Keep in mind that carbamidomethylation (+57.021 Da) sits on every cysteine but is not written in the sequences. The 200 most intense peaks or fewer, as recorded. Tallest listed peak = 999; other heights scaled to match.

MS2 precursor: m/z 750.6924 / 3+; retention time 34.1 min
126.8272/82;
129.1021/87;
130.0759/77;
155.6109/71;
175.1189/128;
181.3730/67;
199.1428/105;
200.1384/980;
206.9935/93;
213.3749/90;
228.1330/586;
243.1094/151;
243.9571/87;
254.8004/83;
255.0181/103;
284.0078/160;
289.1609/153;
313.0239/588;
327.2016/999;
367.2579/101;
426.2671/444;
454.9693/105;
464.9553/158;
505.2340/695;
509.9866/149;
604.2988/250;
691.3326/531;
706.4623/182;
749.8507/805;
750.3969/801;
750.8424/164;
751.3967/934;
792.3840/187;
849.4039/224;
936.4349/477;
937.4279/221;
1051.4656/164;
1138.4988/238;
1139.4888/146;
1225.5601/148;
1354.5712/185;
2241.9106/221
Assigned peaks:
b3: 327.2016
a2: 200.1384
y4: 505.2340
b2: 228.1330
y6: 691.3326
y9: 936.4349
b4: 426.2671
y5: 604.2988
y11: 1138.4988
y8: 849.4039
y7: 792.3840
y13: 1354.5712
y10: 1051.4656
y2: 289.1609
int NQ: 243.1094
y1: 175.1189
int VV: 199.1428
Rank 1: NLVVVNQQESSDSGTSVSENR via the M+1 peak, probability 0.90
PTMs: none | Elemental formula: C89H149N29O39 | Backbone bonds with an ion: 14 of 20 | Taxon: Homo sapiens | Stretches of unproven order: N1-L2, V5-Q8, E9-S10, S18-E19

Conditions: In terms of species, the sample is from Homo sapiens. The digest was prepared with trypsin. Fragmented by HCD.